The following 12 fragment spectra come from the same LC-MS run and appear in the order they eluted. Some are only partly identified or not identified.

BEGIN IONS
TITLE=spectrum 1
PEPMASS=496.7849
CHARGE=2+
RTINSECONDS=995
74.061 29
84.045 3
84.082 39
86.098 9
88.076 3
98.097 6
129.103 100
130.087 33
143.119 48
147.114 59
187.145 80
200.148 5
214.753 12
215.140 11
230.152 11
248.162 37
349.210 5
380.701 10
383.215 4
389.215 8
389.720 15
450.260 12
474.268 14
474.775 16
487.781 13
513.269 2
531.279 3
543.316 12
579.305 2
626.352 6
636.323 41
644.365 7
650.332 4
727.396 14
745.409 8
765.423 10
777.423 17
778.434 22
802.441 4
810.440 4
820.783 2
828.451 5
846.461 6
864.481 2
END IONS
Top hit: TLK(me)GETTTK (90%)
Labelled peaks: 147.11 y1; 248.16 y2; 349.21 y3; 450.26 y4; 579.31 y5; 636.32 y6; 778.43 y7; 389.72 y7 2+; 215.14 b2; 543.32 b5; 644.37 b6; 745.41 b7; 846.46 b8; 129.10 y1-H2O; 130.09 y1-NH3; 230.15 y2-H2O; 626.35 b6-H2O; 727.40 b7-H2O; 828.45 b8-H2O; 74.06 a1; 187.15 a2; 487.78 prec-H2O 2+; 84.05 immonium E-H2O; 84.08 immonium K-NH3; 86.10 immonium L/I

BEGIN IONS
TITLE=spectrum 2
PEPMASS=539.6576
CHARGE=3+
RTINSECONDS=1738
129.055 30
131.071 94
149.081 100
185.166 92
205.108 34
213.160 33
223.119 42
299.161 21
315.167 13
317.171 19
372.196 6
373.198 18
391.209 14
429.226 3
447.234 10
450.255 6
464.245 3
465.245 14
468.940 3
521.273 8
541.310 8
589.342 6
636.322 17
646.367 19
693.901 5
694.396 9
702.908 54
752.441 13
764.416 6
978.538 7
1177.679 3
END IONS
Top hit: LVINGK(me)TLKGETTTK (85%) or another sequence or form (15%)
Labelled peaks: 450.26 y4; 636.32 y6; 764.42 y7; 978.54 y9; 1177.68 y11; 589.34 y11 2+; 646.37 y12 2+; 702.91 y13 2+; 468.94 y13 3+; 752.44 y14 2+; 213.16 b2; 693.90 y13-H2O 2+; 694.40 y13-NH3 2+; 185.17 a2; 315.17 internal KGE

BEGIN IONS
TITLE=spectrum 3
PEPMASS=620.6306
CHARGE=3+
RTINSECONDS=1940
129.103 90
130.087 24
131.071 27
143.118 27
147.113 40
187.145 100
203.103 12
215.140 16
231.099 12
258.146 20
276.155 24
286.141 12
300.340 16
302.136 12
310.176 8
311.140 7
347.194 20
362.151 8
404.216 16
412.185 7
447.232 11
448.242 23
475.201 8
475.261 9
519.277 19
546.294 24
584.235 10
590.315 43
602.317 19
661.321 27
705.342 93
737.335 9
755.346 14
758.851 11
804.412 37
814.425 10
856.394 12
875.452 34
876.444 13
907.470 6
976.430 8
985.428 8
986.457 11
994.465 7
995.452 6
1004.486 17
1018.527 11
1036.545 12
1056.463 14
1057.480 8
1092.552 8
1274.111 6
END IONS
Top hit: TLKGETTTEAVDAATAEK plus an aluminium ion in place of three protons (+23.958 Da), site not determined (90%)
Labelled peaks: 147.11 y1; 276.16 y2; 347.19 y3; 448.24 y4; 519.28 y5; 590.32 y6; 705.34 y7; 804.41 y8; 875.45 y9; 1004.49 y10; 215.14 b2; 755.35 b7; 856.39 b8; 985.43 b9; 1056.46 b10; 129.10 y1-H2O; 130.09 y1-NH3; 258.15 y2-H2O; 737.34 b7-H2O; 187.15 a2; 203.10 internal TT; 231.10 internal TE; 286.14 internal AVD; 302.14 internal TEA

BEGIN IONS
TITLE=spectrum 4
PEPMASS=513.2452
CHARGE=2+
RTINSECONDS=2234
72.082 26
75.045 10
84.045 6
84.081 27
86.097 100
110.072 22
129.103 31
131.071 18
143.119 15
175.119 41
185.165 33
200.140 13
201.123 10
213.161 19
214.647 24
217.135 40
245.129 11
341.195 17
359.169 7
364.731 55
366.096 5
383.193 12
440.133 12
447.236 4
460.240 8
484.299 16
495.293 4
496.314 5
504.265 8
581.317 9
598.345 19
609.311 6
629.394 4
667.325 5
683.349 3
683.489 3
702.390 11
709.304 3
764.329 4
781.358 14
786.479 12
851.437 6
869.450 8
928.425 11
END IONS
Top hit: PFNYYHGK (85%) or another sequence or form (15%)
Labelled peaks: 341.20 y3; 504.27 y4; 667.33 y5; 781.36 y6; 928.43 y7; 245.13 b2; 359.17 b3; 129.10 y1-H2O; 764.33 y6-NH3; 217.14 a2; 84.08 immonium K-NH3; 110.07 immonium H

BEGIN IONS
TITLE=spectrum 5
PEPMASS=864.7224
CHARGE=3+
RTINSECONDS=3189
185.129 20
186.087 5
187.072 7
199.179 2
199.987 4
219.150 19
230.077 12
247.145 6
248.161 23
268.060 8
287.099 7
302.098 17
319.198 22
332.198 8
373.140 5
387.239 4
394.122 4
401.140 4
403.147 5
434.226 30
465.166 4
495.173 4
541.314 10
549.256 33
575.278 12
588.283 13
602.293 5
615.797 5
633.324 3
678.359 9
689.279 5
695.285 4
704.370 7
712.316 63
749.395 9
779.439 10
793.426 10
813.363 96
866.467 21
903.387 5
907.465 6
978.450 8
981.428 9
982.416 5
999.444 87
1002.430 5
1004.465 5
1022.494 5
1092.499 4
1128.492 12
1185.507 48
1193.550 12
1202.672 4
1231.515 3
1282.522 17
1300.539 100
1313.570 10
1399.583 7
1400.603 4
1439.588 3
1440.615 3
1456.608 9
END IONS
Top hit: VFK(prop)QYANDNGVDGEWTYDDATK (90%)
Labelled peaks: 248.16 y2; 319.20 y3; 434.23 y4; 549.26 y5; 712.32 y6; 813.36 y7; 999.44 y8; 1128.49 y9; 1185.51 y10; 1300.54 y11; 247.15 b2; 793.43 b6; 907.47 b7; 1022.49 b8; 1193.55 b10; 695.29 y6-NH3; 981.43 y8-H2O; 982.42 y8-NH3; 1282.52 y11-H2O; 1439.59 y13-NH3; 541.31 b4-H2O; 588.28 b10-H2O 2+; 219.15 a2; 186.09 internal AN; 187.07 internal GE; 230.08 internal ND; 287.10 internal DNG; 302.10 internal DGE; 332.20 internal FK(prop); 394.12 internal YDD; 401.14 internal NDNG; 403.15 internal DDAT; 495.17 internal TYDD

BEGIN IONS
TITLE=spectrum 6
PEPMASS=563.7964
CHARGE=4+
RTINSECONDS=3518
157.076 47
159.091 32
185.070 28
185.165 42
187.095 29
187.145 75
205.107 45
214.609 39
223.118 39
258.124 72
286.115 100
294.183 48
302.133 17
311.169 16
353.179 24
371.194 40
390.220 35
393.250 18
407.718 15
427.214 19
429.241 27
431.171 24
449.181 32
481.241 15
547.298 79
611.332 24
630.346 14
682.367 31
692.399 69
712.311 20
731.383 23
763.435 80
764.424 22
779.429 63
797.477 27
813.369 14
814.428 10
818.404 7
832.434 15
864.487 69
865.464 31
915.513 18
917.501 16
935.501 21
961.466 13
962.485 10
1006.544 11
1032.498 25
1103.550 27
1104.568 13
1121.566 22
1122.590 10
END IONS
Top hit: TLKGETTTEAVDAATAEK(ac)VFK (90%)
Labelled peaks: 294.18 y2; 393.25 y3; 692.40 y5; 763.44 y6; 864.49 y7; 935.50 y8; 1006.54 y9; 1121.57 y10; 630.35 b6; 731.38 b7; 832.43 b8; 961.47 b9; 481.24 b9 2+; 1032.50 b10; 917.50 y8-H2O; 1103.55 y10-H2O; 1104.57 y10-NH3; 814.43 b8-H2O; 407.72 b8-H2O 2+; 187.15 a2; 302.13 internal TEA

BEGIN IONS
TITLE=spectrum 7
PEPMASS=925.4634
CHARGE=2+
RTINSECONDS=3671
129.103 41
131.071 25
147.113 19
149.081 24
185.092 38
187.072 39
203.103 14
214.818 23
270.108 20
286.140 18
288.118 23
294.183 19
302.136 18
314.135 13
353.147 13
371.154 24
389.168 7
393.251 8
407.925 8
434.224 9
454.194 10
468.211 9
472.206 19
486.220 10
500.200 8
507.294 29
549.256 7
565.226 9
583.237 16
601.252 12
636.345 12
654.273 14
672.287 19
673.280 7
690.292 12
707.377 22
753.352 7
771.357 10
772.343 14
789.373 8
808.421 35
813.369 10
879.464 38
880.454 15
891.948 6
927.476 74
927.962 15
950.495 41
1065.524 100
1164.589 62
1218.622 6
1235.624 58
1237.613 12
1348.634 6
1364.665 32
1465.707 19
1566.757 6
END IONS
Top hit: none found

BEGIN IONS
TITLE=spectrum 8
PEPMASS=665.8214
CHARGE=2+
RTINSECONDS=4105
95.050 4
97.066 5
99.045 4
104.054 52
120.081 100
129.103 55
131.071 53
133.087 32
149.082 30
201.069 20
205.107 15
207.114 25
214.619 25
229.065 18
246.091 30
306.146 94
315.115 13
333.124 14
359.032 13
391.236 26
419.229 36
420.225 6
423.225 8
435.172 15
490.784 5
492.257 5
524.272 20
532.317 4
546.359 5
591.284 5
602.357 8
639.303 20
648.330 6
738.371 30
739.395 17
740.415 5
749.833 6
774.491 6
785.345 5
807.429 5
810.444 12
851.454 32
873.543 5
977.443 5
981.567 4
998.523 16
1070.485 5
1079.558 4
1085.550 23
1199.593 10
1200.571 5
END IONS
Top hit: MNSFLVDTFEK (99%)
Labelled peaks: 423.23 y3; 524.27 y4; 639.30 y5; 738.37 y6; 851.45 y7; 998.52 y8; 1085.55 y9; 1199.59 y10; 246.09 b2; 333.12 b3; 129.10 y1-H2O; 229.07 b2-NH3; 315.12 b3-H2O; 104.05 immonium M; 120.08 immonium F

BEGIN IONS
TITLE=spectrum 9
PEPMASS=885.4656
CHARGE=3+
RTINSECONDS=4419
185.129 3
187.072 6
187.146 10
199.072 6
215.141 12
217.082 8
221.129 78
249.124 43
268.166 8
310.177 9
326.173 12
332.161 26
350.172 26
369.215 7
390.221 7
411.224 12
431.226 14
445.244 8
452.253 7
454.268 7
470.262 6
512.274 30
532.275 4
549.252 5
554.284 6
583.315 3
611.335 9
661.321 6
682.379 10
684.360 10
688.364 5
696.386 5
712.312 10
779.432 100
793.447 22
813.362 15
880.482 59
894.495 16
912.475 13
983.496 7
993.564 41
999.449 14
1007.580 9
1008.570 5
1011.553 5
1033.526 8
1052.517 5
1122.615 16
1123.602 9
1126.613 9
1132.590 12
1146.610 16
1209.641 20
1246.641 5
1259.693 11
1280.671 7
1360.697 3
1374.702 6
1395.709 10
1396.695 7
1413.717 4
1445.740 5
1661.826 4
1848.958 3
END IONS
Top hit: TFTVTEKPE(me)VIDASELTPAVTTYK (30%) or TFTVTEK(me)PEVIDASELTPAVTTYK (30%) or another sequence or form (40%)
Labelled peaks for the leading candidate: 310.18 y2; 411.22 y3; 512.27 y4; 611.34 y5; 682.38 y6; 779.43 y7; 390.22 y7 2+; 880.48 y8; 993.56 y9; 1122.62 y10; 1209.64 y11; 1280.67 y12; 1395.71 y13; 249.12 b2; 350.17 b3; 1146.61 b10; 1259.69 b11; 1445.74 b13; 1661.83 b15; 332.16 b3-H2O; 431.23 b4-H2O; 532.28 b5-H2O; 661.32 b6-H2O; 221.13 a2; 187.07 internal DA; 187.15 internal LT-CO; 199.07 internal SE-H2O; 215.14 internal LT; 217.08 internal SE; 268.17 internal PAV; 369.22 internal KPE(me); 470.26 internal PAVTT

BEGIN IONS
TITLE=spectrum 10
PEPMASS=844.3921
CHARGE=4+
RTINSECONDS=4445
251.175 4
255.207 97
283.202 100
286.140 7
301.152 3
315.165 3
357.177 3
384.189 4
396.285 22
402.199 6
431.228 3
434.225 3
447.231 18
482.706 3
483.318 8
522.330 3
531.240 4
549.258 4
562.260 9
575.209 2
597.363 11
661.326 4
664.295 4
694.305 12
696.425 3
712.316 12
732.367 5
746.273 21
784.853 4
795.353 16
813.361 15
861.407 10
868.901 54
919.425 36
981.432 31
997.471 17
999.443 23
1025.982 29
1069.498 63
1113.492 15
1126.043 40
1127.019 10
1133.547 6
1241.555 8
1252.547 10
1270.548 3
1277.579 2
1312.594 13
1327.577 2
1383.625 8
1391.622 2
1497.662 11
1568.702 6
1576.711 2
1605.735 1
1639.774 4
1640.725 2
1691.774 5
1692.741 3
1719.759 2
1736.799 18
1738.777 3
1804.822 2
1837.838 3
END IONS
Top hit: no confident match

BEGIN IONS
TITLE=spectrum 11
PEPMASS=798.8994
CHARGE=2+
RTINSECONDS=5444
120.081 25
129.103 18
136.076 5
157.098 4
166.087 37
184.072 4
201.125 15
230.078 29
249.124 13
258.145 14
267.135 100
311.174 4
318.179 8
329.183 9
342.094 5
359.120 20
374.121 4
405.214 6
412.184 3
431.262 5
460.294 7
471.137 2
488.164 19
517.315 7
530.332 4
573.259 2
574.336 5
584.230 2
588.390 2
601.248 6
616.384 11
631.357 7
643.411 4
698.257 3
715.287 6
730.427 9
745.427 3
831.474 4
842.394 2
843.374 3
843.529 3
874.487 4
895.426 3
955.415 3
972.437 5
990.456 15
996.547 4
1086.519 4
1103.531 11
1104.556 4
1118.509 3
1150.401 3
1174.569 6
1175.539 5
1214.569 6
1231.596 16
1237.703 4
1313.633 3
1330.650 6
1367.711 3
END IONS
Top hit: NDEELNKFLAGVTF (99%)
Labelled peaks: 166.09 y1; 267.14 y2; 996.55 y9; 1367.71 y12; 230.08 b2; 359.12 b3; 488.16 b4; 601.25 b5; 715.29 b6; 843.37 b7; 990.46 b8; 1103.53 b9; 1174.57 b10; 1231.60 b11; 1330.65 b12; 249.12 y2-H2O; 405.21 y4-H2O; 342.09 b3-NH3; 471.14 b4-NH3; 584.23 b5-NH3; 698.26 b6-NH3; 972.44 b8-H2O; 1086.52 b9-NH3; 1214.57 b11-NH3; 1313.63 b12-NH3; 129.10 internal GV-CO; 157.10 internal GV; 201.13 internal VT; 258.15 internal GVT; 329.18 internal AGVT; 374.12 internal DEE; 460.29 internal KFLA; 120.08 immonium F

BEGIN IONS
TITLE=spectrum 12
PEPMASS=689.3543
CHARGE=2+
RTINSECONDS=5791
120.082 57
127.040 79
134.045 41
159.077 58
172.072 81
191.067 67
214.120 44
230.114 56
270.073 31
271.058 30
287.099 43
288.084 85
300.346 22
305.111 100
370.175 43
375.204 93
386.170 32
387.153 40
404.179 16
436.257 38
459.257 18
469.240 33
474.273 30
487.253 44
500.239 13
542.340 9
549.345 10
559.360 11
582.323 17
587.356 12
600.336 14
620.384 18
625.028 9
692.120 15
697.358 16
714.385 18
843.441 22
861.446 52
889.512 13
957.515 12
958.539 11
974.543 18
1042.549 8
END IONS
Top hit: SATQVLNFLVNGD (99%)
Labelled peaks: 134.05 y1; 191.07 y2; 305.11 y3; 404.18 y4; 159.08 b2; 487.25 b5; 600.34 b6; 714.39 b7; 861.45 b8; 974.54 b9; 287.10 y3-H2O; 288.08 y3-NH3; 386.17 y4-H2O; 387.15 y4-NH3; 500.24 y5-NH3; 370.18 b4-H2O; 469.24 b5-H2O; 582.32 b6-H2O; 697.36 b7-NH3; 843.44 b8-H2O; 957.52 b9-NH3; 459.26 a5; 172.07 internal NG; 214.12 internal VN; 230.11 internal TQ; 375.20 internal LNF; 474.27 internal VLNF; 120.08 immonium F

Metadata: Source species: Plasmodium falciparum 3D7. The study identifies proteins associated with var virulence gene regulatory elements in Plasmodium falciparum by targeting a tagged, catalytically inactive Cas9 to var promoters or introns, cross-linking, and immunoprecipitating chromatin for label-free proteomics. A non-targeted dCas9 strain served as background control, with replicate immunoprecipitations per strain. Experimental condition: strain: 3D7. Enzymatic digestion was performed using trypsin. MS2 spectra: HCD, acquired on Q Exactive HF-X.